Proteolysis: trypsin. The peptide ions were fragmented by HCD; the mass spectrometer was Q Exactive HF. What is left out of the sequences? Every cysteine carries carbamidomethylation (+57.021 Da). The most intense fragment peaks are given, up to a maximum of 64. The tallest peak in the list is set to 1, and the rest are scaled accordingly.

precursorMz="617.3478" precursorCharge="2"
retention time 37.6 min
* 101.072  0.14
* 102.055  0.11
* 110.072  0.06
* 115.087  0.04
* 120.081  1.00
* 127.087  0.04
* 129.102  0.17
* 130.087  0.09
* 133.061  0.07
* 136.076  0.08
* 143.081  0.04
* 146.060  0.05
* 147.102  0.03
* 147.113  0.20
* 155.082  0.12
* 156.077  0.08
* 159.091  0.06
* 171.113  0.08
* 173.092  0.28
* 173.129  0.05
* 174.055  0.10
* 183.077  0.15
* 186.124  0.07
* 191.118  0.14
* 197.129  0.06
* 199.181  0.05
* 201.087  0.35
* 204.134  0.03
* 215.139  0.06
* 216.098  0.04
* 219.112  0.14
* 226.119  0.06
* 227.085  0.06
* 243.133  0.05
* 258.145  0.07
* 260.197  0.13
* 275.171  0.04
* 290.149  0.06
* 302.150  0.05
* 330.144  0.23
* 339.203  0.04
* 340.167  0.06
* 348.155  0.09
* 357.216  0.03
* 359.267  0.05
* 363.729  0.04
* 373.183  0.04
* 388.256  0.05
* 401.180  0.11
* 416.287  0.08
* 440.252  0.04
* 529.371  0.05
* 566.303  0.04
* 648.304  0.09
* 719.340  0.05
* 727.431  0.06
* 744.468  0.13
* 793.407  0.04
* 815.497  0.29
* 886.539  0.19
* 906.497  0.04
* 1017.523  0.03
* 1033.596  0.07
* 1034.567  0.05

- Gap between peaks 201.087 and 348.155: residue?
  Difference 147.068, in line with phenylalanine (F) (residue mass 147.068).

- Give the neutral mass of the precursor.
  Computed: 1232.681 Da. Method: (m/z − 1.00728) × 2.

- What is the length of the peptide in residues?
  Length: 12 residues.

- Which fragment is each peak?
  m/z 101.072: immonium Q
m/z 102.055: a1
m/z 115.087: AA-CO internal
m/z 120.081: immonium F
m/z 129.102: y1-H2O
m/z 130.087: y1-NH3
m/z 143.081: AA internal
m/z 147.113: y1
m/z 171.113: LG internal
m/z 173.092: a2
m/z 183.077: b2-H2O
m/z 191.118: AF-CO internal
m/z 201.087: b2
m/z 216.098: QS internal
m/z 219.112: AF internal
m/z 258.145: SLG internal
m/z 260.197: y2
m/z 290.149: AFA internal
m/z 330.144: b3-H2O
m/z 348.155: b3
m/z 357.216: SLGV internal
m/z 359.267: y3
m/z 363.729: y7-H2O++
m/z 401.180: b4-H2O
m/z 416.287: y4
m/z 529.371: y5
m/z 727.431: y7-NH3
m/z 744.468: y7
m/z 815.497: y8
m/z 886.539: y9
m/z 1033.596: y10

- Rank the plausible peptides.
  EAFAAQSLGVIK
Confidence in the match: 99%